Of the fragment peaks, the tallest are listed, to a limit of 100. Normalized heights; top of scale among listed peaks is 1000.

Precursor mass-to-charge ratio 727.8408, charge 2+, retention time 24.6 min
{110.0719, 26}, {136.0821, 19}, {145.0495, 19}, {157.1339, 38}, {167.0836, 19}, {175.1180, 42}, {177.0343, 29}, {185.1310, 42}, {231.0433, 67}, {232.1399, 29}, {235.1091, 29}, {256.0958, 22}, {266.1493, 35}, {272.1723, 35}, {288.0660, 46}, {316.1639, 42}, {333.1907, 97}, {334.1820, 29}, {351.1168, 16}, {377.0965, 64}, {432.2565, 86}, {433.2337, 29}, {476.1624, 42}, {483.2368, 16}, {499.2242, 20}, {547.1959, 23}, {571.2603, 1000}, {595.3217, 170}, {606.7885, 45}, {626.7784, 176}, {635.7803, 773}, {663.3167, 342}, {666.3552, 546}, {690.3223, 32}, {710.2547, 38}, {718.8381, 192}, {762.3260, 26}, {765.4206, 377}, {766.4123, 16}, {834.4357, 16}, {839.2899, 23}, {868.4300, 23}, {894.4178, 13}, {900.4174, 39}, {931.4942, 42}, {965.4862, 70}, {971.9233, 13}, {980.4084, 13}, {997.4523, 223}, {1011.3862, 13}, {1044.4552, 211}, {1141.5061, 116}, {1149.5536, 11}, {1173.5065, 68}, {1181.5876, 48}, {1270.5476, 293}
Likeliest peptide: LAPC(gsh)VAYVTGR - 90%
Formula: C61H99N17O20S2; Theoretical neutral mass: 1453.6694 Da; Precursor error: -1.6 ppm; Explained intensity: 51%; Backbone bonds with an ion: 9 of 10; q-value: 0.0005; Order not fixed by the main ion series: L1-A2
Peak labels:
y9^2	635.7803
y6	666.3552
y7	765.4206
y9	1270.5476
p-18^2	718.8381
y9-18^2	626.7784
y5	595.3217
y3	333.1907
y4	432.2565
y8	1173.5065
y1	175.1180
b2	185.1310
y3-17	316.1639
a2	157.1339
y2	232.1399
int AY	235.1091

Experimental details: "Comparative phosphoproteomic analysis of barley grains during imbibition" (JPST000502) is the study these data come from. Sample conditions: organism: Hordeum vulgare; strain: Golden Promise; material: embryo; extract: phosphopeptide enrichment (HAMMOC, titania). Protein digestion was performed with trypsin. The instrument used was TripleTOF 5600.